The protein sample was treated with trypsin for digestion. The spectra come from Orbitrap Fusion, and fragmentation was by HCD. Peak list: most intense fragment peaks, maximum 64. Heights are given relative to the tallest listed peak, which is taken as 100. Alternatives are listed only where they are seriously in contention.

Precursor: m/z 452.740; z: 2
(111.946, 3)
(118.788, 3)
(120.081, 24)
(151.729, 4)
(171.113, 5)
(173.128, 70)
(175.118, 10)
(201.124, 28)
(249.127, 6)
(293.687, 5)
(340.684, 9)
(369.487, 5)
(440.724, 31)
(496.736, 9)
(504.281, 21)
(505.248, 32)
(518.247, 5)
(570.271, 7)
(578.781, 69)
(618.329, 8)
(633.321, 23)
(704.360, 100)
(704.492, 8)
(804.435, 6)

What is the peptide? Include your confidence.
SLAESLER 0.99

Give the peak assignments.
m/z 173.128: a2+
m/z 175.118: y1+
m/z 201.124: b2+
m/z 504.281: y4+
m/z 633.321: y5+
m/z 704.360: y6+

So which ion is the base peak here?
The ion observed at m/z 704.360 is y6+. It represents the last 6 residues (AESLER), charge 1+.

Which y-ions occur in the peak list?
y1, y4, y5 and y6.

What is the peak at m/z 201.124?
m/z: 201.124 | Ion: b2+ | Description: the first 2 residues (SL), charge 1+

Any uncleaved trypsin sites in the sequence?
None present.